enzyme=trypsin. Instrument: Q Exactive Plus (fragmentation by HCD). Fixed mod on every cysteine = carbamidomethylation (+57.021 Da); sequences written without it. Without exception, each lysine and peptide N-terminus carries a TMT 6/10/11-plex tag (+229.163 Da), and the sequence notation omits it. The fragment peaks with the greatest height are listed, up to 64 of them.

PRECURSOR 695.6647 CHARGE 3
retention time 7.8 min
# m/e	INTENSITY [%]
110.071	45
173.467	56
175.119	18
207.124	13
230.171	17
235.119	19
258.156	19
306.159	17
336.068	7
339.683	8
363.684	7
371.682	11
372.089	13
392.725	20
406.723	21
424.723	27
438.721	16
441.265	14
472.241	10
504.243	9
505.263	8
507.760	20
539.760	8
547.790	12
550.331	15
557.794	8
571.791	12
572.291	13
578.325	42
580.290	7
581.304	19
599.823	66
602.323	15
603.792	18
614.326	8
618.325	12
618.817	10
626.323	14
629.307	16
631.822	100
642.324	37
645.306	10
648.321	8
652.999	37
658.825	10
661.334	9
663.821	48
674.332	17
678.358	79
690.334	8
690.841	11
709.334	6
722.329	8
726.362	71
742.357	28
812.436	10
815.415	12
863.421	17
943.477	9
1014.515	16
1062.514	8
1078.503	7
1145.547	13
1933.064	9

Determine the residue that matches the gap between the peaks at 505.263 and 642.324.
The residue mass of histidine (H) is 137.059, which matches the gap of 137.061.

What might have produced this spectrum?
M(+15.99)QHPHM(+15.99)AQHPPPEMR (very strong, 99%)

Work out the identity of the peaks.
- immonium H, 110.071
- y1, 175.119
- cleaved tag, 230.171
- y2, 306.159
- y6 2+, 363.684
- b5 2+, 438.721
- b2-CH4SO, 441.265
- b2, 505.263
- b3-CH4SO, 578.325
- a3, 614.326
- y5, 629.307
- b3, 642.324
- p-CH4SO 3+, 674.332
- y12-CH4SO 2+, 690.334
- y12-CH4SO 2+ 13C, 690.841
- y6-NH3, 709.334
- y12 2+, 722.329
- y6, 726.362
- b5-CH4SO, 812.436
- y7, 863.421
- y9, 1062.514
- y10-CH4SO, 1145.547

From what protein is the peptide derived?
LsmAD domain-containing protein (CTHT_0015730, G0S224, Chaetomium thermophilum), residues 687 to 701.

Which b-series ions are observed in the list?
b2, b3 and b5.

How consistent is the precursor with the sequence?
Calculated m/z 695.6641 implies an error of +0.8 ppm.

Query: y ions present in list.
y1, y2, y5, y6, y7, y9 and y12.